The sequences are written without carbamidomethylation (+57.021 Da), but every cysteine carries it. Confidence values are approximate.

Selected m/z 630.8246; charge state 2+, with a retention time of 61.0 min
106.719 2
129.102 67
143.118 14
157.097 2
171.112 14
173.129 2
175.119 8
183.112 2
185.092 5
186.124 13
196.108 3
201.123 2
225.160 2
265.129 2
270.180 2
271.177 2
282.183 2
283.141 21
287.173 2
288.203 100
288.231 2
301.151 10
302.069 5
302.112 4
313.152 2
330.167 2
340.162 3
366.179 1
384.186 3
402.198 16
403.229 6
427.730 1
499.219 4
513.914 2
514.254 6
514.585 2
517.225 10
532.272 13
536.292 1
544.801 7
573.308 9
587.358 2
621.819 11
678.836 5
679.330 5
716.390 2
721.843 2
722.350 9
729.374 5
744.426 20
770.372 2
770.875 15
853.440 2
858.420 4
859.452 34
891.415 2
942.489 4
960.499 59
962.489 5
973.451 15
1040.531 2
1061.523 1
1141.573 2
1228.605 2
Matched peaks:
y1	175.119
y2	288.203
y3	403.229
y4	532.272
y6	744.426
y7	859.452
y8	960.499
y9^2	544.801
y10^2	573.308
b3	301.151
b4	402.198
b5	517.225
b7	729.374
b8	858.420
b9	973.451
y2-NH3	271.177
y8-H2O	942.489
y9-NH3^2	536.292
b3-H2O	283.141
b4-H2O	384.186
b5-H2O	499.219
precursor-H2O^2	621.819
internal GK	186.124
internal GKT	287.173
internal TDL	330.167
Top candidate: DGKTDLVEDLR (confidence 99%)
Mods: none; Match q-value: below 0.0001; Source protein: 2,3,4,5-tetrahydropyridine-2,6-dicarboxylate N-acetyltransferase (dapH, A0A3Q8CT70); Location: 224-234; Species: Liquorilactobacillus hordei; Precursor neutral mass: 1259.635 Da; Residues the ladder does not order: L6-V7

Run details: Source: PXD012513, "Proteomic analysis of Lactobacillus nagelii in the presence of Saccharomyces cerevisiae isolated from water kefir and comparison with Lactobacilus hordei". Experimental condition: organism: Liquorilactobacillus hordei; strain: TMW 1.1822; material: whole culture cells; treatment: none (single culture); time: 10 hour; medium: water kefir medium. Proteins were cut into peptides with trypsin. MS/MS on Q Exactive HF, fragmentation by HCD.